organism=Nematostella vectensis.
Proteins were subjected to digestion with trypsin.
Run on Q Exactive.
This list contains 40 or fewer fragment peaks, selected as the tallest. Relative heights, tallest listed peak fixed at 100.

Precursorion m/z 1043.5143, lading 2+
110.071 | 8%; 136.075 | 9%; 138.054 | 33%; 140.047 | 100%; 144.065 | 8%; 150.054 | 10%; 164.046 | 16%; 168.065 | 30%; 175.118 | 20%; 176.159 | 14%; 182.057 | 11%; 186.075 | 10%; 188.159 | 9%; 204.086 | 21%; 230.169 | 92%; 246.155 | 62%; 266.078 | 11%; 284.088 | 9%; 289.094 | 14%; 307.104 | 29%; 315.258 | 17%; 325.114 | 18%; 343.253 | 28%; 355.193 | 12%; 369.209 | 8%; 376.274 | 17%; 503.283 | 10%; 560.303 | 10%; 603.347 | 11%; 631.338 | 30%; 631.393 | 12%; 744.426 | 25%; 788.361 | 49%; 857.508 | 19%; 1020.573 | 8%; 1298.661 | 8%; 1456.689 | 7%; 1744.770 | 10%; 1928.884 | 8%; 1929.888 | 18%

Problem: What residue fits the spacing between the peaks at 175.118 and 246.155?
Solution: Subtraction gives 71.037, which matches the residue mass of alanine (A) (71.037).

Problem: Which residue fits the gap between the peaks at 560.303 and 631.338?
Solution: The gap is 71.035, which matches alanine (A), residue mass 71.037.

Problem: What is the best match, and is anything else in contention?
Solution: (tmt)-LC(cam)GAIIYYDGQQNDAR (very strong, 99%)

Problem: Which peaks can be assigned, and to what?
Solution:
136.075	Imm-Y
175.118	y1
230.169	intact tag
246.155	y2
289.094	C(cam)GA internal
315.258	a1
343.253	b1
503.283	b2
560.303	b3
603.347	a4
631.338	b4
744.426	b5
788.361	y7
857.508	b6
1020.573	b7
1298.661	b9

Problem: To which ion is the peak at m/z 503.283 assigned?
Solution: The signal at m/z 503.283 corresponds to b2, namely the first 2 residues (LC), charge 1+.